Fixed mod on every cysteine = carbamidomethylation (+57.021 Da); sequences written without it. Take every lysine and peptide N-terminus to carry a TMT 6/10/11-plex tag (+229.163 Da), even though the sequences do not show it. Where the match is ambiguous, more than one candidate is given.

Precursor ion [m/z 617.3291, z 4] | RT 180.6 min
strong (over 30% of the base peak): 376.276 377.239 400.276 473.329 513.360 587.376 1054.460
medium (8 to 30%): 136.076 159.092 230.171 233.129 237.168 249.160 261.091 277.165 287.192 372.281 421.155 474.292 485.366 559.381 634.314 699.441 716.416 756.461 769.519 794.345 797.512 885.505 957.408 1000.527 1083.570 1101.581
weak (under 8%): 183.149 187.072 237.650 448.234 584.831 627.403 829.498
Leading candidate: GIIWGEDTLMEYLENPK [very high]
PTMs: only the fixed ones; Chemical formula: C107[13C]8H178N22[15N]2O33S; Calculated mass: 2465.2918 Da; Matched intensity: 71%; Backbone bonds with an ion: 13 of 16; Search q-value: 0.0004; Protein: Cytochrome c (CYCS, P99999); Precursor neutral mass: 2465.287 Da; Order not shown by the fragments: L9-Y12
Labelled peaks:
136.076 → immonium Y
159.092 → immonium W
187.072 → internal GE
230.171 → intact tag
237.168 → y2²⁺
261.091 → internal ME
287.192 → b1
372.281 → a2
376.276 → y1
400.276 → b2
473.329 → y2
485.366 → a3
513.360 → b3
587.376 → y3
699.441 → b4
716.416 → y4
756.461 → b5
829.498 → y5
885.505 → b6
1000.527 → b7
1083.570 → b8-H2O
1101.581 → b8

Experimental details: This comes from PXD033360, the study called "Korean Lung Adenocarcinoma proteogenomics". Source species: Homo sapiens. Sample conditions: material: lung tissue; clinical group: never-smoker lung adenocarcinoma without EGFR or ALK alteration; extract: tryptic peptides, high-pH reversed-phase fraction, global proteome; fraction: 22. Protein cleavage by trypsin. Note that the data were acquired on Q Exactive with HCD fragmentation.